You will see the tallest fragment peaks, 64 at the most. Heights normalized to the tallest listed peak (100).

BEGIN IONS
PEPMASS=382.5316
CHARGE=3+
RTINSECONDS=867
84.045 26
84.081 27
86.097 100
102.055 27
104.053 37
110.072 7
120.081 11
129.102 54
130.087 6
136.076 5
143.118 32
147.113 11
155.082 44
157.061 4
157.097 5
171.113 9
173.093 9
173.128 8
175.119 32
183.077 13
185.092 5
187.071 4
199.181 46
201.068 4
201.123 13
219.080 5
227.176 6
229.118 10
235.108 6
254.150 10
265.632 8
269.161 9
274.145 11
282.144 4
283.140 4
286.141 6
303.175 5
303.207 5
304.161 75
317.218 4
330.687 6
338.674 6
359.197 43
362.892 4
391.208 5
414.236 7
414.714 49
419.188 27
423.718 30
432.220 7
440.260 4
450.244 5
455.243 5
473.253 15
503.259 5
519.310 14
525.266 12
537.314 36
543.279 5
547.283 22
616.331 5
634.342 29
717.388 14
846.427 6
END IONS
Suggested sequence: EAVEGLKDER (99%)
Modified residues: none; Chemical formula: C47H80N14O19; Calculated monoisotopic mass: 1144.5724 Da; Intensity explained: 58%; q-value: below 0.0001; Organism: Myxococcus xanthus; Order taken from the database: E1-A2
Annotation:
mz,ion
175.119,y1
304.161,y2
419.188,y3
547.283,y4
274.145,y4++
330.687,y5++
717.388,y6
359.197,y6++
846.427,y7
423.718,y7++
473.253,y8++
265.632,y4-NH3++
414.714,y7-H2O++
183.077,b2-H2O
282.144,b3-H2O
102.055,a1
173.093,a2
143.118,int. AV-CO
171.113,int. AV
187.071,int. EG
201.123,int. VE-CO
229.118,int. VE
286.141,int. VEG
414.236,int. GLKD
84.045,E-H2O immonium
84.081,K-NH3 immonium
86.097,L/I immonium

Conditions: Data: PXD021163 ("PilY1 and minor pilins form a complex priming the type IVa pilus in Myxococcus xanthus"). The material is from Myxococcus xanthus DK 1622. Recorded for this sample: strain: DK1622 derivative. The proteins had been digested by trypsin. Instrument: Q Exactive.